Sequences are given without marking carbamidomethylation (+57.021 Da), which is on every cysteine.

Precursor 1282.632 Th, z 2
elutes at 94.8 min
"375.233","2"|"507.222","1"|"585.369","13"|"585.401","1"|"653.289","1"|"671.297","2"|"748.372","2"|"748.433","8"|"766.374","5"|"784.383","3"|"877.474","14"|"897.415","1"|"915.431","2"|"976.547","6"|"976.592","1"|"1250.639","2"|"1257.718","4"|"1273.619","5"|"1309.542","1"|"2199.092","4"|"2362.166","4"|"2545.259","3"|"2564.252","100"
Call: TTYFGTIMMM[+15.9949]NPALVEYPISLR [toss-up, 60%]; else TTYFGTIMM[+15.9949]MNPALVEYPISLR [toss-up, 40%]
These differ only in where the modification sits.
Ion assignments (best match):
"375.233","2" y3|"507.222","1" unknown|"585.369","13" y5|"585.401","1" unknown|"653.289","1" b6-H2O|"671.297","2" b6|"748.372","2" unknown|"748.433","8" y6|"766.374","5" b7-H2O|"784.383","3" b7|"877.474","14" y7|"897.415","1" b8-H2O|"915.431","2" b8|"976.547","6" y8|"976.592","1" unknown|"1250.639","2" unknown|"1257.718","4" y11|"1273.619","5" prec-H2O 2+|"1309.542","1" unknown|"2199.092","4" y19|"2362.166","4" y20|"2545.259","3" unknown|"2564.252","100" prec

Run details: The enzyme used for digestion was trypsin. Source instrument: timsTOF Pro.